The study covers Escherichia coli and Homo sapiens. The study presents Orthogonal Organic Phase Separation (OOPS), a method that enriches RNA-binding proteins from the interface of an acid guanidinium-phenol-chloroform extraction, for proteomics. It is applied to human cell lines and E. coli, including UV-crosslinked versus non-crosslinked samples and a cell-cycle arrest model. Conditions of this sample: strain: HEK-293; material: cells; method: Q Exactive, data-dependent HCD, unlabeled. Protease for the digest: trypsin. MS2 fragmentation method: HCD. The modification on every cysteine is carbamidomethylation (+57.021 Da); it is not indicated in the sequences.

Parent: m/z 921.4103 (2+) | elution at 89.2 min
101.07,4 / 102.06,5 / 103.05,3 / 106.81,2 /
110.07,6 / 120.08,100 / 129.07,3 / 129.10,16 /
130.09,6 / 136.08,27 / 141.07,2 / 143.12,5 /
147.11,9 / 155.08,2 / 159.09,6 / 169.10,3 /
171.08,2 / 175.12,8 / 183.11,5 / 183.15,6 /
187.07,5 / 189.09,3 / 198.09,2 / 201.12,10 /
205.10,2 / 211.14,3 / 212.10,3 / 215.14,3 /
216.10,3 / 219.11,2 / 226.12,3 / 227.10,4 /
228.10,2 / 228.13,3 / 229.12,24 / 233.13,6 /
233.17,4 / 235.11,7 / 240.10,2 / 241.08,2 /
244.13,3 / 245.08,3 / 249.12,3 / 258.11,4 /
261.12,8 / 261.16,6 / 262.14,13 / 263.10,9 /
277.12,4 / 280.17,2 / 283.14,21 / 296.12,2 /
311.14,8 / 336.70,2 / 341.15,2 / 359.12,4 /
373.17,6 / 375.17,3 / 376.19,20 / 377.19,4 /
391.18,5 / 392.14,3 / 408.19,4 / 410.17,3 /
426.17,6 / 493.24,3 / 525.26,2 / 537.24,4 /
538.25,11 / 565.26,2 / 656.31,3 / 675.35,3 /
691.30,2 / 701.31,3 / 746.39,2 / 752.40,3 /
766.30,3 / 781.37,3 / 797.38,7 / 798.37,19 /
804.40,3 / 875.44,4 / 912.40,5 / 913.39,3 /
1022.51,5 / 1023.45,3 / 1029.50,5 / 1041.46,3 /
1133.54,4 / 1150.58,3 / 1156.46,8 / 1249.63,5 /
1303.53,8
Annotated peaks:
  102.06 Imm-E
  120.08 Imm-F
  129.10 y(1)-H2O
  130.09 y(1)-NH3
  136.08 Imm-Y
  147.11 y(1)
  201.12 a(2)
  212.10 int. NP
  229.12 b(2)
  233.13 int. PY-CO
  235.11 int. DF-CO
  244.13 y(2)-H2O
  245.08 int. DE
  249.12 int. FE-CO
  261.12 int. PY
  262.14 y(2)
  263.10 int. DF
  277.12 int. FE
  283.14 int. FY-CO
  311.14 int. FY
  359.12 int. DEN
  373.17 y(3)-H2O
  375.17 int. NPY
  376.19 b(3)
  391.18 y(3)
  408.19 int. PYF
  426.17 int. DFY
  538.25 y(4)
  701.31 y(5)
  798.37 y(6)
  912.40 y(7)
  1023.45 y(8)-H2O
  1041.46 y(8)
  1156.46 y(9)
  1303.53 y(10)
Likeliest peptide: IDFYFDENPYFEN[Deamidated]K (0.99)
Modified residues: deamidation on N13 | Chemical formula: C88H112N16O28 | Error: +12.4 ppm | Observed mass: 1840.806 Da